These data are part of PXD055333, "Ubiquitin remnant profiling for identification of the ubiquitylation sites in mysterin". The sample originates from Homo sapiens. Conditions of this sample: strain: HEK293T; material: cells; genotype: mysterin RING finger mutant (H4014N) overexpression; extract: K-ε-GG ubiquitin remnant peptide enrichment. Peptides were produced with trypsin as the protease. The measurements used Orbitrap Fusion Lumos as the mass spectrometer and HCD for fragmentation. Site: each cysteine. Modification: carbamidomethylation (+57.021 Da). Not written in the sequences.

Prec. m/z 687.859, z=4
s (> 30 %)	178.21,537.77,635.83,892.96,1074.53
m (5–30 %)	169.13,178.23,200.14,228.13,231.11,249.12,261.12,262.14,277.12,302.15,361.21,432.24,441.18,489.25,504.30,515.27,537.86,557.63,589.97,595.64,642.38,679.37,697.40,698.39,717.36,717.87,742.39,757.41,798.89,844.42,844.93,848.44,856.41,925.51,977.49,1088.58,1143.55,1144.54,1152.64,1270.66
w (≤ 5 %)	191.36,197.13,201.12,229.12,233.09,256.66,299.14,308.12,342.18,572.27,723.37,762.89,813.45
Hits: {"NLNK[+114.0429]IIDINYYPVPEACLSNKR": "very strong, 99%"}
Elemental formula: C121H194N34O37S; Bonds covered: 10 of 21; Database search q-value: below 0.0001; Protein's organism: Homo sapiens; Order taken from the database: N1-L2, K4-I5, I6-D7, I8-N9, P12-V13, A16-R22
Marked peaks:
int(PV-28) 169.13
int(PV) 197.13
a2 200.14
int(LS) 201.12
b2 228.13
int(YP) 261.12
b3 342.18
int(NYY) 441.18
y8^2+ 489.25
y9^2+ 537.77
y11^2+ 635.83
b5 697.40
y12^2+ 717.36
y12^2+ isotope 717.87
y13^2+ 798.89
y7 848.44
b7 925.51
y8 977.49
y9 1074.53
b9 1152.64
y11 1270.66